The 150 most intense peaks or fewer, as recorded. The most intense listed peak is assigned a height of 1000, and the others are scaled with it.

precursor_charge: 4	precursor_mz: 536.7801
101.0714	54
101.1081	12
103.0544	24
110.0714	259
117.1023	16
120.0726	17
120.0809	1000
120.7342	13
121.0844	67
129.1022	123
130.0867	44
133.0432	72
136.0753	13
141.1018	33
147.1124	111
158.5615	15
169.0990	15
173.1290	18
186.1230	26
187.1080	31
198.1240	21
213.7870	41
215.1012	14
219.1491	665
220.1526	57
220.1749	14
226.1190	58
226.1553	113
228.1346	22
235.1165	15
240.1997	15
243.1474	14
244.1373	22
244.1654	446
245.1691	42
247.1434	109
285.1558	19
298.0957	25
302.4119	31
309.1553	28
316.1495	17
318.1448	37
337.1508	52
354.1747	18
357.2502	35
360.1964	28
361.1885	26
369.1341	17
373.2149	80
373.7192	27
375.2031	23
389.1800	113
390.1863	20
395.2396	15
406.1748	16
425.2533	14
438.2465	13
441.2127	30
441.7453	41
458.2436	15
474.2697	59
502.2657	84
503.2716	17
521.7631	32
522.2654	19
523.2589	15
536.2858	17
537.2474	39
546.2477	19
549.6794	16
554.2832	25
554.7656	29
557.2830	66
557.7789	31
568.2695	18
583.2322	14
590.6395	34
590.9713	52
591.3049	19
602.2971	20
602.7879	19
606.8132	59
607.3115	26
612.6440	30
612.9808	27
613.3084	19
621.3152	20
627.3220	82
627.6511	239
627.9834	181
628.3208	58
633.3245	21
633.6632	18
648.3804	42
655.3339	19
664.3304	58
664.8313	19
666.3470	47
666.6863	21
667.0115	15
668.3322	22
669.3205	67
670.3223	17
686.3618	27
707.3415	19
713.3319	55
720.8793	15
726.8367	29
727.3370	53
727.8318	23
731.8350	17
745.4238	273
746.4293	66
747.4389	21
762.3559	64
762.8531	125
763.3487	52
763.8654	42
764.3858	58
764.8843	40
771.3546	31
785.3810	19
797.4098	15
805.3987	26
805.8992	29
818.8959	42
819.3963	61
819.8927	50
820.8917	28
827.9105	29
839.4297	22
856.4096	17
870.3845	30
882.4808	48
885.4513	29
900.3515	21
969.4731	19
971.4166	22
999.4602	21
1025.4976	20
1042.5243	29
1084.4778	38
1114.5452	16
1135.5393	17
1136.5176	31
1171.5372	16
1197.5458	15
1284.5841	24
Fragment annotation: 147.1124 -> y1, 244.1654 -> y2, 357.2502 -> y3, 648.3804 -> y6, 745.4238 -> y7, 373.2149 -> y7^2, 882.4808 -> y8, 441.7453 -> y8^2, 1042.5243 -> y9, 521.7631 -> y9^2, 557.2830 -> y10^2, 606.8132 -> y11^2, 664.3304 -> y12^2, 720.8793 -> y13^2, 764.3858 -> y14^2, 885.4513 -> y16^2, 590.6395 -> y16^3, 633.3245 -> y17^3, 666.3470 -> y18^3, 247.1434 -> b2, 375.2031 -> b3, 129.1022 -> y1-H2O, 130.0867 -> y1-NH3, 226.1553 -> y2-H2O, 1025.4976 -> y9-NH3, 686.3618 -> b6-H2O, 219.1491 -> a2, 187.1080 -> internal DV-CO, 215.1012 -> internal DV, 228.1346 -> internal VQ, 243.1474 -> internal GK(cam), 285.1558 -> internal VQG, 298.0957 -> internal C(cam)H, 316.1495 -> internal SID, 318.1448 -> internal PGY, 369.1341 -> internal AC(cam)H, 389.1800 -> internal PGYA, 502.2657 -> internal PGYAL, 101.0714 -> Q immonium, 101.1081 -> K immonium, 110.0714 -> H immonium, 120.0809 -> F immonium, 133.0432 -> C(cam) immonium, 136.0753 -> Y immonium, 121.0844 -> F immonium M+1, 220.1526 -> a2 M+1, 245.1691 -> y2 M+1, 373.7192 -> y7^2 M+1, 390.1863 -> internal PGYA M+1, 503.2716 -> internal PGYAL M+1, 522.2654 -> y9^2 M+1, 590.9713 -> y16^3 M+1, 591.3049 -> y16^3 M+2, 607.3115 -> y11^2 M+1, 633.6632 -> y17^3 M+1, 664.8313 -> y12^2 M+1, 666.6863 -> y18^3 M+1, 746.4293 -> y7 M+1, 747.4389 -> y7 M+2, 764.8843 -> y14^2 M+1
Top hit: FVQGK(cam)SIDVAC(cam)HPGYALPK (favoured, 75%); else anything else (outside chance, 25%)
Neutral mass: 2143.091 Da

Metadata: Source species: Homo sapiens. Recorded for this sample: material: synovial fluid; clinical group: knee osteoarthritis. The proteins had been digested by trypsin. Peptides were fragmented with HCD and the spectra were recorded on Q Exactive HF-X.